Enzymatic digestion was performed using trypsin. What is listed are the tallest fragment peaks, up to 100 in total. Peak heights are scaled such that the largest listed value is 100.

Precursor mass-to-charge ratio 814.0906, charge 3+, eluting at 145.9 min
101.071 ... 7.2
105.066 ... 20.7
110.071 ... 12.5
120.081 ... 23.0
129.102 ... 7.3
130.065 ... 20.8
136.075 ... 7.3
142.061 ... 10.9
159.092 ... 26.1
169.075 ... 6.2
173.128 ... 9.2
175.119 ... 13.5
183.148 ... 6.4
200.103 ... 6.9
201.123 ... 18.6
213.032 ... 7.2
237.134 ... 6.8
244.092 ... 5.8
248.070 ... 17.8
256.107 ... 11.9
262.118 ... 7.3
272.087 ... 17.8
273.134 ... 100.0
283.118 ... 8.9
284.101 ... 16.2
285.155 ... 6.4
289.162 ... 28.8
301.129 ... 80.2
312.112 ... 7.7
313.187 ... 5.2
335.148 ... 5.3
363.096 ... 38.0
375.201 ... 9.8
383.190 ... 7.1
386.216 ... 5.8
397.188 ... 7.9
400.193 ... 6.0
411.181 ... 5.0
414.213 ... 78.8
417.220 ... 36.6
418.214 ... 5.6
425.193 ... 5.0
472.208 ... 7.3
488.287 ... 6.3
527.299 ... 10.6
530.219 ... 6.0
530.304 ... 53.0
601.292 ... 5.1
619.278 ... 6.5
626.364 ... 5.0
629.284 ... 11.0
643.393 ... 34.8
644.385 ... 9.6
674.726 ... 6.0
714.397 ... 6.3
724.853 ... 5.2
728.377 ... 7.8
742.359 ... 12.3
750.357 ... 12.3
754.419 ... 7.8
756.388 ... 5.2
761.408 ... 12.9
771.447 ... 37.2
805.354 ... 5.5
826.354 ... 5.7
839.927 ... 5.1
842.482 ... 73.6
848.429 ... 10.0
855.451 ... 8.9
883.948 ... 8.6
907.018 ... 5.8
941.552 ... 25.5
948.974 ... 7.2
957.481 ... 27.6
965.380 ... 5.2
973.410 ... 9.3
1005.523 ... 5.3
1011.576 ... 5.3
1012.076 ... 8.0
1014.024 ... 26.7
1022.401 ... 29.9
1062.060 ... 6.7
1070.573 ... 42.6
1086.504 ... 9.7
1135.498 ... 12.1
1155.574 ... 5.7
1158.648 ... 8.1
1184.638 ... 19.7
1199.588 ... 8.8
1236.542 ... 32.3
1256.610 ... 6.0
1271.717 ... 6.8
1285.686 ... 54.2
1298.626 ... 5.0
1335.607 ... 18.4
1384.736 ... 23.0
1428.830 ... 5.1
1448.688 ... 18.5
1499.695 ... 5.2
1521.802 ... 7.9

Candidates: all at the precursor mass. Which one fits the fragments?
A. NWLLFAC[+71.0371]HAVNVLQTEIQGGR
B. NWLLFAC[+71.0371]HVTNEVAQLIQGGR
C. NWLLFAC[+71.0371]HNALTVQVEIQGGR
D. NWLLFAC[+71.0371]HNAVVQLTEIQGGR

Best fit: B
Matching b and y ions: 15 for A, 25 for B, 16 for C and 15 for D.

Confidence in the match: 90%
Ions assigned: 101.071 is imm. Q | 110.071 is imm. H | 120.081 is imm. F | 159.092 is imm. W | 173.128 is internal-VT-CO | 175.119 is y1 | 200.103 is internal-AQ | 201.123 is internal-VT | 237.134 is internal-HV | 244.092 is internal-NE | 273.134 is a2 | 283.118 is b2-H2O | 284.101 is b2-NH3 | 289.162 is y3 | 301.129 is b2 | 312.112 is internal-C[+71.0371]H | 313.187 is internal-AQL | 386.216 is a3 | 397.188 is b3-NH3 | 400.193 is y4-NH3 | 411.181 is internal-C[+71.0371]HV | 414.213 is b3 | 417.220 is y4 | 527.299 is b4 | 530.219 is internal-FAC[+71.0371]H | 530.304 is y5 | 626.364 is y6-NH3 | 643.393 is y6 | 728.377 is b6-NH3 | 750.357 is b12^2 | 754.419 is y7-NH3 | 761.408 is y14^2 | 771.447 is y7 | 839.927 is y15-NH3^2 | 842.482 is y8 | 848.429 is y15^2 | 883.948 is y16^2 | 941.552 is y9 | 948.974 is y17-NH3^2 | 957.481 is y17^2 | 1005.523 is y18-NH3^2 | 1014.024 is y18^2 | 1062.060 is y19-NH3^2 | 1070.573 is y19^2 | 1155.574 is b9 | 1184.638 is y11 | 1256.610 is b10 | 1285.686 is y12 | 1384.736 is y13 | 1499.695 is b12 | 1521.802 is y14